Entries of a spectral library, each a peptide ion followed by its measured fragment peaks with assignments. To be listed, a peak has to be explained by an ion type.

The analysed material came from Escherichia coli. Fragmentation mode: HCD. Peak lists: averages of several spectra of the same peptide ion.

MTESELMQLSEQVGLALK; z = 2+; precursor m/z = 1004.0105
pk 147.114 253 = y1
pk 215.086 235 = b2-H2O
pk 217.136 194 = int. LM-CO
pk 233.097 201 = b2
pk 245.133 194 = int. LM
pk 260.199 231 = y2
pk 331.237 393 = y3
pk 344.130 242 = b3-H2O
pk 362.141 141 = b3
pk 431.161 134 = b4-H2O
pk 501.343 592 = y5
pk 578.215 174 = b5
pk 600.413 227 = y6
pk 673.291 280 = b6-H2O
pk 691.302 235 = b6
pk 728.471 159 = y7
pk 857.517 209 = y8
pk 944.549 999 = y9
pk 1057.635 702 = y10
pk 1168.668 331 = y11-NH3
pk 1185.692 633 = y11
pk 1316.736 775 = y12
pk 1429.818 365 = y13
Match probability: 0.99